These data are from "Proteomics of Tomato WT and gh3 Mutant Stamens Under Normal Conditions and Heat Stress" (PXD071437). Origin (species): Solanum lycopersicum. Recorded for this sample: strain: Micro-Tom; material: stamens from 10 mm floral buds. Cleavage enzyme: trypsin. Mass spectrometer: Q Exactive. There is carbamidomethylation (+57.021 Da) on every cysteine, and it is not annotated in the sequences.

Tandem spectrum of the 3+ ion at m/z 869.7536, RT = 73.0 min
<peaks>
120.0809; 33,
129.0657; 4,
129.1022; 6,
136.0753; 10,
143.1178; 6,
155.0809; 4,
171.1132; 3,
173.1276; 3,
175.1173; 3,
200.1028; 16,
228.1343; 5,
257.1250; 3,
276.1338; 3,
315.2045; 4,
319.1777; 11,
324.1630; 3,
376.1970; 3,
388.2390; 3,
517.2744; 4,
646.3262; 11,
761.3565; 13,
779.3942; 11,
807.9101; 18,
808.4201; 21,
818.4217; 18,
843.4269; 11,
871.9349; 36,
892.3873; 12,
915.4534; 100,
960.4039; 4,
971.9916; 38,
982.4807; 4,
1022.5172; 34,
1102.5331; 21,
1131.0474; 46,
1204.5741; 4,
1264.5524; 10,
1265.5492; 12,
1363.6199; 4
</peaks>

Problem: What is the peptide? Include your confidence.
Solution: AGAFGCTISGAGPTLVAVTDDEERGR
Estimated probability: 99%

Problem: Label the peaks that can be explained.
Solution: y1 +R (175.1173); y3 +RG (388.2390); y5 +EE (646.3262); y6 +D (761.3565); y14^2+ (779.3942); y15^2+ +G (807.9101); y16^2+ +A (843.4269); y17^2+ +G (871.9349); y18^2+ +S (915.4534); y19^2+ +I (971.9916); y20^2+ +T (1022.5172); y21^2+ +C (1102.5331); y22^2+ +G (1131.0474); y23^2+ +F (1204.5741); b2 +AG (129.0657); b3 +A (200.1028); y8-17 (960.4039); int(VA-28) (143.1178); int(GP) (155.0809); int(VA) (171.1132); int(GAF) (276.1338); imm. F (120.0809)

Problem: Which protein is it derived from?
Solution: Homoserine kinase (A0A3Q7FYB9), residues 292 to 317; the same sequence is also encoded elsewhere (other genes: 1).

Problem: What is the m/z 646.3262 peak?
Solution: That peak, m/z 646.3262, is y5: the last 5 residues (EERGR), charge 1+.

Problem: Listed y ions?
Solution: y1, y3, y5, y6, y14, y15, y16, y17, y18, y19, y20, y21, y22 and y23.

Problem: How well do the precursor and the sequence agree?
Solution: The error is -0.2 ppm relative to the theoretical m/z of 869.7538.